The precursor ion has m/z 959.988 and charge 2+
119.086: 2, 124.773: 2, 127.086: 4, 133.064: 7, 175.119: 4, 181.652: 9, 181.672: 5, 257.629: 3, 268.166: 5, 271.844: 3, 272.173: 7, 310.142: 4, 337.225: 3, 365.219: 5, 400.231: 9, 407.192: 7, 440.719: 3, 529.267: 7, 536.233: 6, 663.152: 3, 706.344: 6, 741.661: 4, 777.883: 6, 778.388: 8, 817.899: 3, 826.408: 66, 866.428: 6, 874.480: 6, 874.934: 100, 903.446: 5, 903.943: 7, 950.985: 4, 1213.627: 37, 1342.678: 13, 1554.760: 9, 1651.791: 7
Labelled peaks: y1 at 175.12, y2 at 272.17, y4 at 400.23, y8 at 874.48, y11 at 1213.63, y12 at 1342.68, y14 at 1554.76, y14^2 at 777.88, y15^2 at 826.41, y16^2 at 874.93, y17^2 at 903.45, b3 at 268.17, b4 at 365.22, b7 at 706.34, y15-NH3^2 at 817.90, y16-NH3^2 at 866.43, a4 at 337.23, precursor-H2O^2 at 950.99, internal-PPD at 310.14, internal-PPPD at 407.19, internal-PPPDE at 536.23, y14^2 iso1 at 778.39, y17^2 iso1 at 903.94
Interpretation: LGPPPDEPNQFVVEGAPR (99%)
Molecular formula: C86H131N23O27
Calculated monoisotopic mass: 1917.9585 Da
Bond coverage: 10 of 17
Order taken from the database: P5-D6, P8-Q10, F11-E14, G15-A16

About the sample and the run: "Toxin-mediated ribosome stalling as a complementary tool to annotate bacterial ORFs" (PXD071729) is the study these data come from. The sample is from Mycobacterium tuberculosis H37Rv. For digestion, trypsin was used. Data acquired on Orbitrap Eclipse.